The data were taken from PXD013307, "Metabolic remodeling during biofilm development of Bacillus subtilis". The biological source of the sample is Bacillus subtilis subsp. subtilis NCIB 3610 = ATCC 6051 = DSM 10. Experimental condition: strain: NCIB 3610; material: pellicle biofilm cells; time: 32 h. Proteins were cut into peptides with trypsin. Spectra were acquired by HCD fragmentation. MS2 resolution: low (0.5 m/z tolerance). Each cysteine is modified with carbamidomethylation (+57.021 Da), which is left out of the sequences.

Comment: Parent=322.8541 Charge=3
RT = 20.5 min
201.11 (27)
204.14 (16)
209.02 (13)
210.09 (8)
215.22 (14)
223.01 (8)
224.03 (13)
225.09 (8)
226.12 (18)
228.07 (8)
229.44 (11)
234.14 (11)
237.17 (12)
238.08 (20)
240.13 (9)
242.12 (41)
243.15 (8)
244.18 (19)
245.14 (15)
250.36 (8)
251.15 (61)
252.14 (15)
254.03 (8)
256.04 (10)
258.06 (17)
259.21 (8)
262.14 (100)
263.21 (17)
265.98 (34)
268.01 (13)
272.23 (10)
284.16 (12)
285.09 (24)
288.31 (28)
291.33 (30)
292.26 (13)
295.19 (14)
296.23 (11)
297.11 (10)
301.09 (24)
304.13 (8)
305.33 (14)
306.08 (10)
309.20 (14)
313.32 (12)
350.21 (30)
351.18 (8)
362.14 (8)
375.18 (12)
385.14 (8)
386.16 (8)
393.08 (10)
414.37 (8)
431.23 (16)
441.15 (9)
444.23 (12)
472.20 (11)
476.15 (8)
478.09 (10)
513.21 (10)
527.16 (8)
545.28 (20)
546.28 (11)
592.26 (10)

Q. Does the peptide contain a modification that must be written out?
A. No, none to report.

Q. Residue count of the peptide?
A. A total of 8 residues.

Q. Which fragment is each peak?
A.
262.14 y2
375.18 y3
309.20 y5^2
251.15 b2
350.21 b3
592.26 b5
351.18 b3 iso1

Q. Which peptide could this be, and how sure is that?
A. LHVQNISR
Certainty: 0.95